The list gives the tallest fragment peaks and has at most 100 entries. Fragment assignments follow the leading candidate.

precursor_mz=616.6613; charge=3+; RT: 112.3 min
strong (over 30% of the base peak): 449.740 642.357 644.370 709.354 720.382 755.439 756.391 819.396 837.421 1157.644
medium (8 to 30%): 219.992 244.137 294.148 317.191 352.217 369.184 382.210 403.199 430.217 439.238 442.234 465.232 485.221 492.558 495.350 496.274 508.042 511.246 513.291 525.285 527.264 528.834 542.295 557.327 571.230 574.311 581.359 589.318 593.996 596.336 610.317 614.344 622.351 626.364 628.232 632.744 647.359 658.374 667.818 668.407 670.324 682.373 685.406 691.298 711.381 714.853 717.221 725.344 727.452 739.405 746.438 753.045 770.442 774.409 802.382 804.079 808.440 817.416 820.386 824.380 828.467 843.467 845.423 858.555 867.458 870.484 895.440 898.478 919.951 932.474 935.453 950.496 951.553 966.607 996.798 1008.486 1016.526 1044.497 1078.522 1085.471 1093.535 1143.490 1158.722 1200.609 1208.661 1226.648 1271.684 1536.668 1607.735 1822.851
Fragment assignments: 294.148 = y2 +M[Oxidation]K, 709.354 = y6, 837.421 = y7 +Q, 950.496 = y8 +L, 1093.535 = y9 +E[Methyl], 817.416 = y14++, 642.357 = b6, 755.439 = b7 +I, 898.478 = b8 +E[Methyl], 1226.648 = b11 +LQS, 819.396 = y7-H2O, 820.386 = y7-NH3, 932.474 = y8-H2O, 1271.684 = y11-CH4SO, 382.210 = b4-H2O, 496.274 = b5-NH3, 1208.661 = b11-H2O
Top candidate: TLQGLEIE[Methyl]LQSQLSM[Oxidation]K (prob. 40%) or TIQGLEIE[Methyl]LQSQLSM[Oxidation]K (prob. 40%) or TLQGLE[Methyl]IELQSQLSM[Oxidation]K (prob. 10%)

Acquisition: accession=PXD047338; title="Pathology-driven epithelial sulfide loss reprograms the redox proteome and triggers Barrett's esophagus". organism=Homo sapiens. Enzyme: trypsin. The spectra were recorded on timsTOF Pro 2.